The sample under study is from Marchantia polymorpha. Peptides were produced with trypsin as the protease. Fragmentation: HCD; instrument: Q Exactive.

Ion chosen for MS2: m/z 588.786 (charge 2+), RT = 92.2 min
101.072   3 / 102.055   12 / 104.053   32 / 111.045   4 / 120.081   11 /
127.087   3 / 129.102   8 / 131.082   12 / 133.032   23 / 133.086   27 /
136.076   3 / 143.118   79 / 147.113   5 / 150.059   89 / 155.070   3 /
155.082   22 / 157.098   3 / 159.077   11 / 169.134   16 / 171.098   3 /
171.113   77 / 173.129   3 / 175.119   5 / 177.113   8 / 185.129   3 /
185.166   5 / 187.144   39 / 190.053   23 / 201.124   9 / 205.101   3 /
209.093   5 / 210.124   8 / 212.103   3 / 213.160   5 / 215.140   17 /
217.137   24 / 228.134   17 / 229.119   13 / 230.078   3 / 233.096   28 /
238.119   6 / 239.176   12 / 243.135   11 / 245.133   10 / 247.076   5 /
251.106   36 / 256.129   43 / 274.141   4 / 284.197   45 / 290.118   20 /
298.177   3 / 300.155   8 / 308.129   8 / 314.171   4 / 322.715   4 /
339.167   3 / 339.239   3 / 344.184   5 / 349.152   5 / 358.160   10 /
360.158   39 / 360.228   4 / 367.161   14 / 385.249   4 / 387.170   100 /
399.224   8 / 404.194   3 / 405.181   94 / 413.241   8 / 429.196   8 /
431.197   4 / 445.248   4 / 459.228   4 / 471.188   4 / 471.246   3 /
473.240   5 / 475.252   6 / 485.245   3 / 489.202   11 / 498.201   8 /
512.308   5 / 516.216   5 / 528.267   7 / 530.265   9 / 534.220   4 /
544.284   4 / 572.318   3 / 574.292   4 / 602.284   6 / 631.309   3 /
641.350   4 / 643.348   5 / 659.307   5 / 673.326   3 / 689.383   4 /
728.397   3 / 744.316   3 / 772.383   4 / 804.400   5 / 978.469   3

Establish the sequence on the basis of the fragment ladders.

Taking the precursor at m/z 588.786 with its charge of 2+, we get a neutral mass of 1175.557 Da.

From a start of water plus a proton (19.018), the y ions read from the C-terminal end:
y1 150.059: +131.041 = M
y2 251.106: +101.047 = T
y3 308.129: +57.023 = G
y4 405.181: +97.052 = P
y5 534.220: +129.039 = E
The gap from the last y ion to the whole peptide (MH+) is 642.34, which corresponds to residues not identified by this step

b ions, from the N-terminus, starting at a proton (1.007):
b2 171.113: +170.106 = a gap that could be A + V, or G + L/I
b3 284.197: +113.084 = L/I
b5 530.265: +246.068 = a gap that could be D + M
b6 643.348: +113.083 = L/I

Sequence with mass gaps: {170.106}L{246.068}LEPGTM. Each L may be isoleucine.

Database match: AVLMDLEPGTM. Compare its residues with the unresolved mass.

The gap of 170.106 is AV, calculated 170.106.
The gap of 246.068 is MD, calculated 246.067.
The whole peptide comes to 1175.557 Da, against 1175.557 measured.

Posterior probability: 0.99
Marked peaks: y1 (150.059); y2 (251.106); y3 (308.129); y4 (405.181); y5 (534.220); b2 (171.113); b3 (284.197); b5 (530.265); b6 (643.348); y2-H2O (233.096); y3-H2O (290.118); y4-H2O (387.170); y5-H2O (516.216); a2 (143.118); int. PG-CO (127.087); int. GT-CO (131.082); int. PG (155.082); int. GT (159.077); int. VL-CO (185.166); int. DL-CO (201.124); int. VL (213.160); int. LE-CO (215.140); int. LM-CO (217.137); int. DL (229.119); int. PGT-H2O (238.119); int. LE (243.135); int. LM (245.133); int. MD (247.076); int. PGT (256.129); int. DLE (358.160); int. LMD (360.158); int. VLMD (459.228); int. LMDL (473.240); int. MDLE (489.202); immonium E (102.055); immonium M (104.053)